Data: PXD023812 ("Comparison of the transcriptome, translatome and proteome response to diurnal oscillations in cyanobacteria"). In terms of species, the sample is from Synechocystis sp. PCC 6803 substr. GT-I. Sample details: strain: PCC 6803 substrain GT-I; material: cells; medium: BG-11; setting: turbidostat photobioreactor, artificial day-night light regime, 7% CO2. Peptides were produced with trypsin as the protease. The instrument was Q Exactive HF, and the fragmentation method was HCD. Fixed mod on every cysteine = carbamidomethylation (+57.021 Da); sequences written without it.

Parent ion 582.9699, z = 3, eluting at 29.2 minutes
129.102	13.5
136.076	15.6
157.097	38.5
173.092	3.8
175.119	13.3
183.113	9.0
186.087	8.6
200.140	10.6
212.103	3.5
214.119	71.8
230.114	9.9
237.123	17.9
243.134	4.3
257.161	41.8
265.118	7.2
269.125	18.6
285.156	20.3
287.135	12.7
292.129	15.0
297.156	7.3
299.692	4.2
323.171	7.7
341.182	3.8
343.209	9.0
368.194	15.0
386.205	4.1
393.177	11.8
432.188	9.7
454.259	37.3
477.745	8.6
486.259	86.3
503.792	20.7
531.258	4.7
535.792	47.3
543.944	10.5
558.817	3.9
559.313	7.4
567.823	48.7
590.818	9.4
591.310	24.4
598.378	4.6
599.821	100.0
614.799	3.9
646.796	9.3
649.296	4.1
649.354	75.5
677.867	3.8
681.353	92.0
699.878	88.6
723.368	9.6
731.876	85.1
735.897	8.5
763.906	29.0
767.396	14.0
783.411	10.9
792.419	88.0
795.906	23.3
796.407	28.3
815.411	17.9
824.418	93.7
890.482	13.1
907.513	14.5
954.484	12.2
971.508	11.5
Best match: VGGATYQVPM(+15.99)EVRPAR
Confidence in the match: confident, 99%
Mods: oxidation on M10 | Elemental formula: C75H123N23O23S | Matched intensity: 91% | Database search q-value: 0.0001 | Protein's organism: Synechocystis sp. | Neutral mass: 1745.888 Da | Stretches of unproven order: P9-E11, V12-R13, P14-A15
Fragment assignments: {"175.119": "y1", "343.209": "y3", "598.378": "y5", "299.692": "y5^2", "971.508": "y8", "486.259": "y8^2", "535.792": "y9^2", "599.821": "y10^2", "681.353": "y11^2", "731.876": "y12^2", "767.396": "y13^2", "795.906": "y14^2", "824.418": "y15^2", "157.097": "b2", "214.119": "b3", "285.156": "b4", "386.205": "b5", "907.513": "y8-CH4SO", "954.484": "y8-NH3", "454.259": "y8-CH4SO^2", "477.745": "y8-NH3^2", "503.792": "y9-CH4SO^2", "567.823": "y10-CH4SO^2", "590.818": "y10-H2O^2", "591.310": "y10-NH3^2", "649.354": "y11-CH4SO^2", "699.878": "y12-CH4SO^2", "723.368": "y12-NH3^2", "763.906": "y14-CH4SO^2", "792.419": "y15-CH4SO^2", "815.411": "y15-H2O^2", "368.194": "b5-H2O", "531.258": "b6-H2O", "129.102": "a2", "257.161": "a4", "173.092": "internal-AT", "186.087": "internal-GGA", "212.103": "internal-GAT-H2O", "230.114": "internal-GAT", "237.123": "internal-TY-CO", "265.118": "internal-TY", "287.135": "internal-GGAT", "292.129": "internal-YQ", "393.177": "internal-TYQ", "136.076": "immonium Y", "796.407": "y14^2 isotope"}